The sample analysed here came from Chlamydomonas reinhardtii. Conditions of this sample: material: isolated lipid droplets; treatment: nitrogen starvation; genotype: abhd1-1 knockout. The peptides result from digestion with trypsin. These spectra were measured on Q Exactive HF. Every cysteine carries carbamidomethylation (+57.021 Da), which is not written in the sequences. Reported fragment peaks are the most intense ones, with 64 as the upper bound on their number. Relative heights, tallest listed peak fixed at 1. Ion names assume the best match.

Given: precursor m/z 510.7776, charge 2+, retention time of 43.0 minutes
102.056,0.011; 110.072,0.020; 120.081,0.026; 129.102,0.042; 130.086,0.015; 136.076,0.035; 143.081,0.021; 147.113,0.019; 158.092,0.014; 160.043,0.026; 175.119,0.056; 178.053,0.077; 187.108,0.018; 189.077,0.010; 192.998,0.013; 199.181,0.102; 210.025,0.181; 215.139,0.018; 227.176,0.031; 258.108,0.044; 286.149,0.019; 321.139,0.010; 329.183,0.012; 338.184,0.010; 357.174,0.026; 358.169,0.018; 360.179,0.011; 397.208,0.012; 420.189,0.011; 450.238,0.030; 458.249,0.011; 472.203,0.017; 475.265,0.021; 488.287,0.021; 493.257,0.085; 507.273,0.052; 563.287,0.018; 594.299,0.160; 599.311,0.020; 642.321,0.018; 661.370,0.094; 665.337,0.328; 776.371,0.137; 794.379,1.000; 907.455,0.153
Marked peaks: y1 at 175.119; y4 at 507.273; y5 at 594.299; y6 at 665.337; y7 at 794.379; y8 at 907.455; b2 at 227.176; y1-17 at 158.092; y2-17 at 286.149; y7-18 at 776.371; a2 at 199.181; SGFQ internal at 420.189; imm E at 102.056; imm F at 120.081
Sequence: IIEASGFQR
Conf.: confident
Molecular formula: C45H73N13O14
Matched intensity: 68%
Backbone bonds with an ion: 6 of 8
From protein: Bacterial surface antigen (D15) domain-containing protein (CHLRE_03g175200v5, A8IE32)
Position in protein: 357-365
Taxon: Chlamydomonas reinhardtii
Precursor neutral mass: 1019.541 Da
Residues whose order the peaks leave open: G6-Q8